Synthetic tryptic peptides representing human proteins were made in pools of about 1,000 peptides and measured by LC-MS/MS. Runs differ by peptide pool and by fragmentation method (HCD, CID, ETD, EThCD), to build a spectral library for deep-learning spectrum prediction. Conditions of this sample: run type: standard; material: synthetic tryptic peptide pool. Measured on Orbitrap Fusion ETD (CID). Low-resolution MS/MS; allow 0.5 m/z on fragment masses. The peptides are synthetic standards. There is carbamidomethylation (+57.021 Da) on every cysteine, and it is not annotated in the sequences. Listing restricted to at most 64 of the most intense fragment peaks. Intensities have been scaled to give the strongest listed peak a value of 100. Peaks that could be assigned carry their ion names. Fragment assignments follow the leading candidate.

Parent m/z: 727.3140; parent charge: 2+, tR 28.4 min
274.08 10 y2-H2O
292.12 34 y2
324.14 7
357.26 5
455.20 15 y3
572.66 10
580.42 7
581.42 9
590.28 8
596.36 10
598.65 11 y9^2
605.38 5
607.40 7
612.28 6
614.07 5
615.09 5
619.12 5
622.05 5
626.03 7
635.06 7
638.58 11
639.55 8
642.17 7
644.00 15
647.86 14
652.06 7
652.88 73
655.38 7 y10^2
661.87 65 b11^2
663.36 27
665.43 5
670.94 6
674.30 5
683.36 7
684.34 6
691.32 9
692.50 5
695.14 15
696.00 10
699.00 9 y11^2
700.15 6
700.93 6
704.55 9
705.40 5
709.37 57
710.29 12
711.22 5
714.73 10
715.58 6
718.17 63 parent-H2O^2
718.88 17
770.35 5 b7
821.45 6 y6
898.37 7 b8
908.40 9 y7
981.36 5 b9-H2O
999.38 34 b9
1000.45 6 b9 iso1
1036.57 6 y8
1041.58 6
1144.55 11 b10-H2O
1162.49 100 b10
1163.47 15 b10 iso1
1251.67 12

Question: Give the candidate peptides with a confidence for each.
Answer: GSLCQSHQTYCL (near certain)

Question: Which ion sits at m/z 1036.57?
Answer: The ion y8 gives the peak at m/z 1036.57; it corresponds to the last 8 residues (QSHQTYCL), charge 1+.

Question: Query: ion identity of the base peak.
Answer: The annotation at m/z 1162.49 is b10, which stands for the first 10 residues (GSLCQSHQTY), charge 1+.